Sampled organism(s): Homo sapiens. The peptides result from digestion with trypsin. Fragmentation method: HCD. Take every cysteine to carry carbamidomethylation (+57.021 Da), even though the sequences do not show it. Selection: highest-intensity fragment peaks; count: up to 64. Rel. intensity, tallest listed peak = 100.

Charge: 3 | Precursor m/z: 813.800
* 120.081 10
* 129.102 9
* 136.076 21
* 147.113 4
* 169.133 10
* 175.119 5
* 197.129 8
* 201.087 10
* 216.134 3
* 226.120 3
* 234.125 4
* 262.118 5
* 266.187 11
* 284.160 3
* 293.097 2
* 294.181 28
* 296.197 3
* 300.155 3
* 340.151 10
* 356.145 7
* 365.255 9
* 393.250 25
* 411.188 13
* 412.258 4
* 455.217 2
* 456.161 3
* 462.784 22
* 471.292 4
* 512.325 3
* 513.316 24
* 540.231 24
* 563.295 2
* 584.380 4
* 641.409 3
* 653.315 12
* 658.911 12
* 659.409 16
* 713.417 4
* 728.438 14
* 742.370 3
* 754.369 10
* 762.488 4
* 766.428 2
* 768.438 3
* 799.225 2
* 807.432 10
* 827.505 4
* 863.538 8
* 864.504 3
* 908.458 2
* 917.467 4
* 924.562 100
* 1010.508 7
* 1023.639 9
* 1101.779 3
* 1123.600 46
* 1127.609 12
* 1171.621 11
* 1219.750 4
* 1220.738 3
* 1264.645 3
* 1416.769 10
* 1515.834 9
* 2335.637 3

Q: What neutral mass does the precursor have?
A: Subtract 1.00728 from the m/z and multiply the result by 3: 2438.378 Da.

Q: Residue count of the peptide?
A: 23 amino acid residues.

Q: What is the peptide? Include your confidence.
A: [Gln->pyro-Glu]-QEVAEITKQLPPVVPVSKPGALR
Probability: 99%

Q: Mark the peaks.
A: 924.562 -> y9; 1123.600 -> b10; 294.181 -> internal PPV; 393.250 -> internal PPVV; 540.231 -> b5; 513.316 -> y5; 462.784 -> y9^2; 659.409 -> y13^2+i; 728.438 -> y7; 411.188 -> b4; 653.315 -> b6; 658.911 -> y13^2; 1416.769 -> b13; 754.369 -> b7; 169.133 -> internal PV-CO; 340.151 -> b3; 201.087 -> internal AE; 1515.834 -> b14; 1023.639 -> y10; 197.129 -> internal PV; 1010.508 -> b9; 175.119 -> y1; 471.292 -> internal ITKQ; 412.258 -> internal PVSK; 1219.750 -> y12; 827.505 -> y8; 300.155 -> internal EVA; 512.325 -> y10^2; 226.120 -> internal PGA; 216.134 -> internal SK; 284.160 -> internal PVS; 641.409 -> y6; 296.197 -> internal PVV

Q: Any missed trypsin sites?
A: Missed after K8; count 1.

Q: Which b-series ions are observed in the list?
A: b3, b4, b5, b6, b7, b9, b10, b13 and b14.

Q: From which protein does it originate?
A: Telethonin (TCAP, O15273), residues 131 to 153.